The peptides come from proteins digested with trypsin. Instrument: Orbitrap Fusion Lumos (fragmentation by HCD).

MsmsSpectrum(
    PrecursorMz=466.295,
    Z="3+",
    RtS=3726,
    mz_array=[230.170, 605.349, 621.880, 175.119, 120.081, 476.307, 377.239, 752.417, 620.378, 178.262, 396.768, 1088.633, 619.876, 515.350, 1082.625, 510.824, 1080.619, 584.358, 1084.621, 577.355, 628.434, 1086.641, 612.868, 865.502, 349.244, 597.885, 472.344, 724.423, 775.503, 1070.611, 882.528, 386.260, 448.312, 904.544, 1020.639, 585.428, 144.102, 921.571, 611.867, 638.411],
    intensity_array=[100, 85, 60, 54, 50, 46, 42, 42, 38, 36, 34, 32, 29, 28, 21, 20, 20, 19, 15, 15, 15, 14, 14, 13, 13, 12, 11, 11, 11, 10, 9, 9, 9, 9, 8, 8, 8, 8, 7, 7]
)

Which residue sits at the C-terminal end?
Residue: arginine (R).

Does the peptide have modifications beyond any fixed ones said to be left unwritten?
Yes, a TMT 6/10/11-plex tag on the N-terminus and a TMT 6/10/11-plex tag on K6.

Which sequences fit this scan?
1) [+229.1629]-FVEFLK[+229.1629]R [near certain]

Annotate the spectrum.
175.119: y1
396.768: y4^2
921.571: y5
1020.639: y6
510.824: y6^2
377.239: b1
476.307: b2
605.349: b3
752.417: b4
865.502: b5
515.350: y2-17
628.434: y3-17
775.503: y4-17
904.544: y5-17
349.244: a1
448.312: a2
577.355: a3
724.423: a4
120.081: F immonium
230.170: tag ion

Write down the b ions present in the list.
b1, b2, b3, b4 and b5.

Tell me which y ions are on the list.
y1, y4, y5 and y6.

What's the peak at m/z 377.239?
The signal at m/z 377.239 corresponds to b1, namely the first residue (F), charge 1+.